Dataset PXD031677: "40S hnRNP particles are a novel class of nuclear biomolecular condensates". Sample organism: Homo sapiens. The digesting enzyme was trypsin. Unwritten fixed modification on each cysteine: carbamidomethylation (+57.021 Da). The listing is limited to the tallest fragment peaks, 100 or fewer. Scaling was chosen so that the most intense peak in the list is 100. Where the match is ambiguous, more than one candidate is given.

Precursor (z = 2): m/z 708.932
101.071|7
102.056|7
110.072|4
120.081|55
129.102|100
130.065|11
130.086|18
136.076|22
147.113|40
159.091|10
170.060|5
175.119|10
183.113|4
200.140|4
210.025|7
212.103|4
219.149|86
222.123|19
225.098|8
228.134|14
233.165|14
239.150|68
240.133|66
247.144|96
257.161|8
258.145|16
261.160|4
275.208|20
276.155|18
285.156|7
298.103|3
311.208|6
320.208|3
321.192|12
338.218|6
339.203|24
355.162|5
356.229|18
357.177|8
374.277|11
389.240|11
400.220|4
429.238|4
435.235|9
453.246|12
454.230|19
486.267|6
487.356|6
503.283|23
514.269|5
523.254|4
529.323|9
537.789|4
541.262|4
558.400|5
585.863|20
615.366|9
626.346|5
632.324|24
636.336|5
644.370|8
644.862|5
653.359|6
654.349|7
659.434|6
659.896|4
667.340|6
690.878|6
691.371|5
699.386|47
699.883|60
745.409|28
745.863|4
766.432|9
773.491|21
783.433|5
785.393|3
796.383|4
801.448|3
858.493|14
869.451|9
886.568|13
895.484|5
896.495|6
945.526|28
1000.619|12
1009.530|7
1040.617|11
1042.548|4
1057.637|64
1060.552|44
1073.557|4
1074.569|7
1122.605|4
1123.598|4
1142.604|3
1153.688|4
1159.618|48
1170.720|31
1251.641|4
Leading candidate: VFIGNLNTALVKK
Conf.: 90%
Competing matches: VFIGNLNTAIVKK (confidence 10%)
Modifications: none
Elemental formula: C66H113N17O17
Share of listed intensity explained: 40%
Cleavages seen: 10 of 12
Observed mass: 1415.849 Da
Order taken from the database: V1-F2, N7-T8
Annotation under the best match: 120.081 = F immonium, 129.102 = y1-18, 130.086 = y1-17, 147.113 = y1, 219.149 = a2, 247.144 = b2, 275.208 = y2, 285.156 = internal IGN, 374.277 = y3, 400.220 = internal LNTA, 487.356 = y4, 514.269 = b5-17, 529.323 = y10^2, 558.400 = y5, 585.863 = y11^2, 644.370 = b6, 773.491 = y7, 886.568 = y8, 1000.619 = y9, 1040.617 = y10-17, 1057.637 = y10, 1153.688 = y11-17, 1170.720 = y11